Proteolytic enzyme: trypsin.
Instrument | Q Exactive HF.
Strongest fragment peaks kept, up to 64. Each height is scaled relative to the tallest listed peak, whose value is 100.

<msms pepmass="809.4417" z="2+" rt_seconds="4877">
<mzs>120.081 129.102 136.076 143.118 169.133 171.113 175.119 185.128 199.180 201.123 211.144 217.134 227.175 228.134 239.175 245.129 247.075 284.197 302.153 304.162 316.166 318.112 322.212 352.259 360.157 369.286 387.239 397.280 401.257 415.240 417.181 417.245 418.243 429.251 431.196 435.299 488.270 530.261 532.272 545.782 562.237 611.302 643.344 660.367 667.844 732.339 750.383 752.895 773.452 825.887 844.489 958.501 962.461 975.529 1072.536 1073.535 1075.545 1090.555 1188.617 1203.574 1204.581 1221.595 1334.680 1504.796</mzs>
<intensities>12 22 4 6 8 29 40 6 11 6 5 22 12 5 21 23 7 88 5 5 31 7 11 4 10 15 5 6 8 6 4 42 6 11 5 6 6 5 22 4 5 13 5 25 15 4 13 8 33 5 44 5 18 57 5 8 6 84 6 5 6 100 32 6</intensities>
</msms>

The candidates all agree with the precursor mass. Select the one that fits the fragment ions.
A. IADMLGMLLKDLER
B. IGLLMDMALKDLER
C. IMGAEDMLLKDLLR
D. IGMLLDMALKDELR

(B)

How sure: near certain, 99%
Explained peaks: y1 (175.119); y2 (304.162); y3 (417.245); y4 (532.272); y5 (660.367); y6 (773.452); y7 (844.489); y8 (975.529); y8^2 (488.270); y9 (1090.555); y9^2 (545.782); y10 (1221.595); y10^2 (611.302); y11 (1334.680); y11^2 (667.844); y13 (1504.796); y13^2 (752.895); b2 (171.113); b3 (284.197); b4 (397.280); b6 (643.344); b9 (958.501); y9-H2O (1072.536); y9-NH3 (1073.535); a2 (143.118); a4 (369.286); int(AL) (185.128); int(LL-CO) (199.180); int(LL) (227.175); int(MD) (247.075); int(MAL) (316.166); int(DMA) (318.112); int(LMD) (360.157); int(GLLM) (415.240); int(DMAL) (431.196)